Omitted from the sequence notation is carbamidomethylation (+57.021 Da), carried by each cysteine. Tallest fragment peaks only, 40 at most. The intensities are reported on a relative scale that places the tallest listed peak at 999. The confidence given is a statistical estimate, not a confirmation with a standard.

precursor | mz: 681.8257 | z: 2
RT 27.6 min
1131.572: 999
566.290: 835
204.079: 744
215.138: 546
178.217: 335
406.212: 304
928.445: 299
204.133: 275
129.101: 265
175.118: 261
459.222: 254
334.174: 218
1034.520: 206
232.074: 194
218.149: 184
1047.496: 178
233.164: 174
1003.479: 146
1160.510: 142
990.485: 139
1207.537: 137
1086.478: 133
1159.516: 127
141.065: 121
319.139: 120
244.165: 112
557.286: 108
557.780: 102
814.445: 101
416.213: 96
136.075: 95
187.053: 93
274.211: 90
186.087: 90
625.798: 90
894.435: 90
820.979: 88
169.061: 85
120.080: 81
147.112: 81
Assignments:
ion	m/z
y1-H2O	129.101
Imm-Y	136.075
y1	147.112
a2	204.079
y2	204.133
b2	232.074
int. GYL	334.174
y4	416.213
y10-H2O(2+)	557.286
y10-NH3(2+)	557.780
y10(2+)	566.290
y7	814.445
y9	1034.520
y10	1131.572
b10	1159.516
b10+i	1160.510
Top hit: CAPGYLREPDGK
Probability correct: 0.99
Next best: none
Mods: only the fixed ones
Molecular formula: C58H91N17O19S
Monoisotopic mass: 1361.6398 Da
Precursor mass error: -2.2 ppm
Share of listed intensity explained: 53%
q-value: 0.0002
Source protein: Low-density lipoprotein receptor-related protein 2 (LRP2, P98164)
Protein positions: 3178-3189

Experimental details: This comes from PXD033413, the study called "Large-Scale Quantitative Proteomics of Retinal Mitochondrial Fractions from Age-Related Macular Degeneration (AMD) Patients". The biological source of the sample is Homo sapiens. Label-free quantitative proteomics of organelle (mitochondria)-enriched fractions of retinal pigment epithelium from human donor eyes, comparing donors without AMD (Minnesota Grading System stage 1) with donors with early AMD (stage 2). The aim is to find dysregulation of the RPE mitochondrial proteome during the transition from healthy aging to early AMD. Conditions of this sample: material: retinal pigment epithelium, organelle-enriched fraction; clinical group: no AMD (Minnesota Grading System stage 1). Peptides were produced with trypsin as the protease. Mass spectrometer: Orbitrap Fusion Lumos.